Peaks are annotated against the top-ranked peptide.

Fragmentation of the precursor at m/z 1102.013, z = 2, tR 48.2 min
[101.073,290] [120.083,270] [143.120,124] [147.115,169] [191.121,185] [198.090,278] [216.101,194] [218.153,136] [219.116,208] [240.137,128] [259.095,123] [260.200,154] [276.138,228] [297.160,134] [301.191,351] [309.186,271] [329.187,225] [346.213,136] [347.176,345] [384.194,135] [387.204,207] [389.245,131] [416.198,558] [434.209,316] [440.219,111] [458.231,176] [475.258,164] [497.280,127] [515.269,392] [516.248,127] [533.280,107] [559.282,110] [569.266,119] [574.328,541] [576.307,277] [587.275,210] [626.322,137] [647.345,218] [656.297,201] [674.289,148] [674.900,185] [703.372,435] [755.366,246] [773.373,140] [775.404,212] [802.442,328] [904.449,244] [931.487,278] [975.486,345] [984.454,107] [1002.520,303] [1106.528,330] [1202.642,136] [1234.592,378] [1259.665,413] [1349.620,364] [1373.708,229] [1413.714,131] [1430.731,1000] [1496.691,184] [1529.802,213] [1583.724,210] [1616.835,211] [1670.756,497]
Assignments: 416.20 b4-H2O, 1670.76 y16, 515.27 b5-H2O, 1234.59 y12, 1349.62 y13, 347.18 b3, 975.49 y9, 1106.53 y10, 434.21 b4, 101.07 imm. Q, 198.09 int(QS-H2O), 576.31 y5, 120.08 imm. F, 904.45 y8, 276.14 int(FQ), 329.19 y3-NH3, 647.35 y6, 775.40 y7, 1583.72 y15, 219.12 b2, 216.10 int(QS), 191.12 a2, 1496.69 y14, 458.23 y4-NH3, 147.12 y1, 475.26 y4, 218.15 y2, 346.21 y3, 516.25 b5-NH3, 559.28 y5-NH3, 984.45 y19-NH3(2+), 533.28 b5
Candidate sequences:
  AFQSVSSFDGAMAEQATEQAK (0.99)
PTMs: none
Explained intensity: 51%
Cleavages seen: 18 of 20
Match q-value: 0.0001
Precursor neutral mass: 2202.011 Da

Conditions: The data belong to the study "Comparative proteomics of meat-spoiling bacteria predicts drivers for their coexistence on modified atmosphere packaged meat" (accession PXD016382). The sample: material: bacterial cells; medium: meat simulation medium; time: exponential growth phase. The digestion used trypsin. Precursors were fragmented using HCD; instrument: Q Exactive HF-X.